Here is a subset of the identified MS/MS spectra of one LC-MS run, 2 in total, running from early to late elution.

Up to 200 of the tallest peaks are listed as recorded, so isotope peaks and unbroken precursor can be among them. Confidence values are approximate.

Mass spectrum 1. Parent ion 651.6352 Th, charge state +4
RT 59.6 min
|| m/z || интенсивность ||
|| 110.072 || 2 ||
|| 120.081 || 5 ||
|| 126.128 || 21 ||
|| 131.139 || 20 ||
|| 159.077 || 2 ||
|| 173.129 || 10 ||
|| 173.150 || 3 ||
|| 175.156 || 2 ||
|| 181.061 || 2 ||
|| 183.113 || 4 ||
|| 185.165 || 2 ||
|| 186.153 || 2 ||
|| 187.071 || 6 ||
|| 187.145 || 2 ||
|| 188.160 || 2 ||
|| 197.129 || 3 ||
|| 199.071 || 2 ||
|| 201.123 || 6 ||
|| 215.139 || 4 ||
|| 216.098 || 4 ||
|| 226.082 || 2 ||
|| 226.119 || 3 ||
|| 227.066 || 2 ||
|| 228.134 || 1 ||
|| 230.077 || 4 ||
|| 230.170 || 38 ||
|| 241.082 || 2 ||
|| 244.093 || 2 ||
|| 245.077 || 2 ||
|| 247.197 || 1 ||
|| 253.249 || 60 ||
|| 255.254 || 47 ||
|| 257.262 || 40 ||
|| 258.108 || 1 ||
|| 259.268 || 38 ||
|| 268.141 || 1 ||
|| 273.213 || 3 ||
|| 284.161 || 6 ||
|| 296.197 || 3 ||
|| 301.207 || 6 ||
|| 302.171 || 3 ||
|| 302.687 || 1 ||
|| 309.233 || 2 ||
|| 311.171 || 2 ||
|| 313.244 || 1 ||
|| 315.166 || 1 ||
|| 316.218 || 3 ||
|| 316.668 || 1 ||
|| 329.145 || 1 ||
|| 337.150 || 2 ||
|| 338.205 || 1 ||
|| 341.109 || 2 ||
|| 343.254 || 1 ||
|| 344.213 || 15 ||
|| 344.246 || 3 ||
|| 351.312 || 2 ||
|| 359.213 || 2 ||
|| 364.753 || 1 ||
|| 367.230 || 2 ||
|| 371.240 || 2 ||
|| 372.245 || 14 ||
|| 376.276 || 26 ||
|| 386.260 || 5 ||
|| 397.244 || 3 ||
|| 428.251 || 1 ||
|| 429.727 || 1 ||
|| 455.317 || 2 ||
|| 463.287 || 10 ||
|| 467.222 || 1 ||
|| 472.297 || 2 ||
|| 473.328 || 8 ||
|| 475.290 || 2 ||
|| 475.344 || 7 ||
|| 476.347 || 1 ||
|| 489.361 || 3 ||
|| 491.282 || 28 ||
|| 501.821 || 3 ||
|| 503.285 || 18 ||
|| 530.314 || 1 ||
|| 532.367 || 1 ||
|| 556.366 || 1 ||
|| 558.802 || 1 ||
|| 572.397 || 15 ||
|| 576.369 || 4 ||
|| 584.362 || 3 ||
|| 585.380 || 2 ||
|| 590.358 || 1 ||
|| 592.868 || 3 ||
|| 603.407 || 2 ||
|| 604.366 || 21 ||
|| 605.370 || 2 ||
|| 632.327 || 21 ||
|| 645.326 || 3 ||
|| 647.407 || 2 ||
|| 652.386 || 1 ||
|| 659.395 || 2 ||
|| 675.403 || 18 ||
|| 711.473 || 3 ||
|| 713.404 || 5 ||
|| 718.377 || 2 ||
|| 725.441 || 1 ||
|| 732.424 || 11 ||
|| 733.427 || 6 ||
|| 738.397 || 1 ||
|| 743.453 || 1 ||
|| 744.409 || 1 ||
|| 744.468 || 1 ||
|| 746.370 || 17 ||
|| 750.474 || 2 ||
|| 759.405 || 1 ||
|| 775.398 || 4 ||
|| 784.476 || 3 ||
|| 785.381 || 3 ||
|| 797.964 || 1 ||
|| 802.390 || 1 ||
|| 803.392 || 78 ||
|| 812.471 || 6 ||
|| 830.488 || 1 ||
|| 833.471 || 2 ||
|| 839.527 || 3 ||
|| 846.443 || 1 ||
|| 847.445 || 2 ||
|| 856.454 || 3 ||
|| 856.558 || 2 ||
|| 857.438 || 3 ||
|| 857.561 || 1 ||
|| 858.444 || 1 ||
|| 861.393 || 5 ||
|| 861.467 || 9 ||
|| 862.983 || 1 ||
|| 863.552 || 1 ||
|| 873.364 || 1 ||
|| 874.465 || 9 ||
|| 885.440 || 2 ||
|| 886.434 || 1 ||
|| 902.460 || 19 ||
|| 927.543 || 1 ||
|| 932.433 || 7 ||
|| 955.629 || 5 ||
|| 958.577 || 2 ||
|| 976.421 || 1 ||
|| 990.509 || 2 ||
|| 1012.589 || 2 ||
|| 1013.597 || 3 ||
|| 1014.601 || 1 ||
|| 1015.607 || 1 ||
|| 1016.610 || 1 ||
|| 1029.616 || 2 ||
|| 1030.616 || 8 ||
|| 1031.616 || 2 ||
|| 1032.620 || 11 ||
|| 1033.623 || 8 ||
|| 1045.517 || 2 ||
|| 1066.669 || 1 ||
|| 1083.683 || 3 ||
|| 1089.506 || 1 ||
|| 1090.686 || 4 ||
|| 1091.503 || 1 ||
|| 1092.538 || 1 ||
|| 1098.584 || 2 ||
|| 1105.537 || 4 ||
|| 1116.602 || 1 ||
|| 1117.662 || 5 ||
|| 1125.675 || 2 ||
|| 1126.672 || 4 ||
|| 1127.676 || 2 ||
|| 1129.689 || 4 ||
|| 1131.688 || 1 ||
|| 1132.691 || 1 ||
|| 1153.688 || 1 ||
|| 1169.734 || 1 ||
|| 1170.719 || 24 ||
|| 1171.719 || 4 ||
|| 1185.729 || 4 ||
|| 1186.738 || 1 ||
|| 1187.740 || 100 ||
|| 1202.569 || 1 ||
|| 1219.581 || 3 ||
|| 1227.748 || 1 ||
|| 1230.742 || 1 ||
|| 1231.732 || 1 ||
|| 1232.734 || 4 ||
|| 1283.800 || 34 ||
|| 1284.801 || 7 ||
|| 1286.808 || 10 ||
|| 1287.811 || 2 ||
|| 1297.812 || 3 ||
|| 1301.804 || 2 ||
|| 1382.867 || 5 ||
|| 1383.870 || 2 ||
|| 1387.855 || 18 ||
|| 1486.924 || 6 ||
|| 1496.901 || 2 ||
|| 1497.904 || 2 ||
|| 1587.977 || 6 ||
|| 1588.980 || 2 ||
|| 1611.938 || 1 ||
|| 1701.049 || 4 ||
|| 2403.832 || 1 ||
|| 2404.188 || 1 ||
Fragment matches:
126.128 reporter
131.139 reporter
230.170 whole tag
273.213 a1
284.161 internal TVT-18
301.207 b1
302.171 internal TVT
344.246 a2
372.245 b2
376.276 y1
397.244 internal VTVP
463.287 y8(3+)
475.290 a3
475.344 y2
476.347 y2 isotope
503.285 b3
584.362 internal PK[TMT6plex]E
632.327 b4
713.404 internal PK[TMT6plex]EE
718.377 a5
746.370 b5
775.398 a6
785.381 b6-18
803.392 b6
812.471 internal PK[TMT6plex]EEV
874.465 a7
885.440 b7-17
902.460 b7
1090.686 y5
1098.584 b9-18
1116.602 b9
1169.734 y6-18
1170.719 y6-17
1171.719 y6-17 isotope
1187.740 y6
1286.808 y7
1287.811 y7 isotope
1387.855 y8
1486.924 y9
1587.977 y10
1588.980 y10 isotope
1701.049 y11
Shortlist:
1) [TMT6plex]-AAMENGVLTVTVPK[TMT6plex]EEVK[TMT6plex] as its M+1 isotope, 99%

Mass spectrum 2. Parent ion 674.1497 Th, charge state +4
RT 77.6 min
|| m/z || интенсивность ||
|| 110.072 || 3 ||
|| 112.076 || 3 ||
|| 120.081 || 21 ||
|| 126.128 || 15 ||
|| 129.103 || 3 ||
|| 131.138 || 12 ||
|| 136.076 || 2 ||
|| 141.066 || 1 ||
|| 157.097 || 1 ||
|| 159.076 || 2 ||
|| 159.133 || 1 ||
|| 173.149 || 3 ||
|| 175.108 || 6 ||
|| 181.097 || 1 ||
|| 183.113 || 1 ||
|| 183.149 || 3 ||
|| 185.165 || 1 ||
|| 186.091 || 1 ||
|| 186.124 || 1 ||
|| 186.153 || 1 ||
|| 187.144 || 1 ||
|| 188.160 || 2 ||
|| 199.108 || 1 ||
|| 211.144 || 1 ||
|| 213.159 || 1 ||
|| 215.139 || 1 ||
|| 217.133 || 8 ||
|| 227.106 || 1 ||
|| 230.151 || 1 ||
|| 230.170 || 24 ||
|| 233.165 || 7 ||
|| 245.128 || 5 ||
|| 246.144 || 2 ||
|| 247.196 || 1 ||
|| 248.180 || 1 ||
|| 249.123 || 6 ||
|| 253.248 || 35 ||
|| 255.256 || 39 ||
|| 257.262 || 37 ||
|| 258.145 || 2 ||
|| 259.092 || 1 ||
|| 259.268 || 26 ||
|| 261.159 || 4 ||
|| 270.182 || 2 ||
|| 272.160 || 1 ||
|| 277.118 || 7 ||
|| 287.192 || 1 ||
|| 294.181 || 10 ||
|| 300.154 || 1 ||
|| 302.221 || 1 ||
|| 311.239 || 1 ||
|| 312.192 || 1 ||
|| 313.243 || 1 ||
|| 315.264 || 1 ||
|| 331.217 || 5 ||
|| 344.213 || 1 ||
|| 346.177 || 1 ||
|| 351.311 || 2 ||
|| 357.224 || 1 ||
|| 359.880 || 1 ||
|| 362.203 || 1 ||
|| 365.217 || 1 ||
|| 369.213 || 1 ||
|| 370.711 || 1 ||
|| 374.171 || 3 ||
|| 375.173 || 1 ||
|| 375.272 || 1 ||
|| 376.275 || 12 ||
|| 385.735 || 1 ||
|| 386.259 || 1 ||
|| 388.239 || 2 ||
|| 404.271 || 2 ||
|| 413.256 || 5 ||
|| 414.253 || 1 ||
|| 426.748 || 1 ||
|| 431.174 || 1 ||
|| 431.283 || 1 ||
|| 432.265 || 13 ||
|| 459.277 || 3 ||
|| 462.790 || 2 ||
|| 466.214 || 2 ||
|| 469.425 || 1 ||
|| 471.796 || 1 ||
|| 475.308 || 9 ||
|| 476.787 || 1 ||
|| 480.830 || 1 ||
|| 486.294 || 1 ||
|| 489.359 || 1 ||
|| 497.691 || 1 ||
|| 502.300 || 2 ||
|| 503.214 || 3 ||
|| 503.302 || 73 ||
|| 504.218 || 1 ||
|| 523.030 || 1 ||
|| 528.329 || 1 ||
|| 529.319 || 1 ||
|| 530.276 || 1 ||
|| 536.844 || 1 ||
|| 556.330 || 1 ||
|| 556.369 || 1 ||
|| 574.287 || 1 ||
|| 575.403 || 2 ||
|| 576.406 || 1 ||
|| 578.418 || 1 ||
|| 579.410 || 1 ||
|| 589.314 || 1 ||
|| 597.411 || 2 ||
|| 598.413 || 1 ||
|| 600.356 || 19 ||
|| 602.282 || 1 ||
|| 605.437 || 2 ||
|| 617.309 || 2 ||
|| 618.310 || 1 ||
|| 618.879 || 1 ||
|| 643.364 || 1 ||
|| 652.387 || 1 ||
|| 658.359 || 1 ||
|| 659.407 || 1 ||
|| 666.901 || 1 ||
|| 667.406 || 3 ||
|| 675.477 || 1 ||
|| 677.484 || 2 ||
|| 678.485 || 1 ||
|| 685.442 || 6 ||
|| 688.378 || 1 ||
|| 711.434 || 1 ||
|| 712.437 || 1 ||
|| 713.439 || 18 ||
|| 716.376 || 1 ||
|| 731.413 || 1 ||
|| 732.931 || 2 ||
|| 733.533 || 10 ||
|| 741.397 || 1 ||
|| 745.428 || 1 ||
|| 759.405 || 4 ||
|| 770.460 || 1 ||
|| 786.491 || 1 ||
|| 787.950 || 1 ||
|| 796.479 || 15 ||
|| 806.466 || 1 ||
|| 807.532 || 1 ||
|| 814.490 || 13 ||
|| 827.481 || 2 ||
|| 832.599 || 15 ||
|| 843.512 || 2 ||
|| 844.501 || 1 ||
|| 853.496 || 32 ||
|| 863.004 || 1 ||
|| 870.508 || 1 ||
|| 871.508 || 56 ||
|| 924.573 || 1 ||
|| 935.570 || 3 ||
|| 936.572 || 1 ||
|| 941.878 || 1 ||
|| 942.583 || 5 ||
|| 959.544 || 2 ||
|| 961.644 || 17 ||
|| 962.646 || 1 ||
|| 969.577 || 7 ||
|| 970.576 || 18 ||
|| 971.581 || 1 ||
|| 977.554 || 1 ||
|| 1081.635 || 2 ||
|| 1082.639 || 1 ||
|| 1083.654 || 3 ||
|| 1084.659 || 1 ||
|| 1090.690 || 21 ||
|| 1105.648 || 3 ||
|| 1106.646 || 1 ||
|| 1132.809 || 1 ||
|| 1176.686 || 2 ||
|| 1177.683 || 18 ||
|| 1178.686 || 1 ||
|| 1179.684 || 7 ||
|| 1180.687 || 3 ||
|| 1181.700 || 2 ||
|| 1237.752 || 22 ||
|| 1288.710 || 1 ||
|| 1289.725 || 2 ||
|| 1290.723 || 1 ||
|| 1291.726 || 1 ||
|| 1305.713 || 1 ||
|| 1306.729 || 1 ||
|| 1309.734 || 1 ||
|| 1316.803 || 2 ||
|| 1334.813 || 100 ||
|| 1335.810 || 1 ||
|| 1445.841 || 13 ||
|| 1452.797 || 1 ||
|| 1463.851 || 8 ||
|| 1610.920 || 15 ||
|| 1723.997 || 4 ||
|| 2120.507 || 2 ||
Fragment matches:
120.081 F immonium
126.128 reporter
129.103 internal GV-28
131.138 reporter
141.066 internal TG-18
157.097 internal GV
159.076 internal TG
183.149 internal PL-28
185.165 internal VI-28
187.144 internal LT-28
211.144 internal PL
213.159 internal VI
215.139 internal LT
217.133 internal PF-28
230.170 whole tag
233.165 internal IF-28
245.128 internal PF
249.123 internal FE-28
258.145 internal TGV
259.092 internal EE
261.159 internal IF
270.182 internal GVI
272.160 internal LTG
277.118 internal FE
294.181 internal PLT-18
312.192 internal PLT
331.217 b1
369.213 internal PLTG
374.171 internal FEP
375.173 internal FEP isotope
376.275 y1
404.271 a2
413.256 y6(3+)
414.253 b2-18
432.265 b2
475.308 a3
503.214 internal EPFE
503.302 b3
504.218 internal EPFE isotope
536.844 y5-18(2+)
600.356 b4
602.282 internal PFEEV
685.442 a5
713.439 b5
733.533 y2
786.491 a6
796.479 b6-18
814.490 b6
832.599 y3
843.512 a7
853.496 b7-18
871.508 b7
942.583 a8
959.544 internal PFEEVK[TMT6plex]
961.644 y4
962.646 y4 isotope
970.576 b8
971.581 b8 isotope
1083.654 b9
1084.659 b9 isotope
1090.690 y5
1237.752 y6
1316.803 y7-18
1334.813 y7
1335.810 y7 isotope
1445.841 y8-18
1463.851 y8
1610.920 y9
1723.997 y10
Shortlist:
1) [TMT6plex]-TTAPLTGVIFEPFEEVK[TMT6plex]K[TMT6plex], 99%
Termini: one end was not made by the enzyme

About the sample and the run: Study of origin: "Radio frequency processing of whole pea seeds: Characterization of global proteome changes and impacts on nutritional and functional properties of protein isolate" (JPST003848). Taxonomy: Lathyrus oleraceus subsp. oleraceus. Recorded for this sample: material: seed protein isolate. The sample was digested using trypsin. The instrument in this experiment was Q Exactive.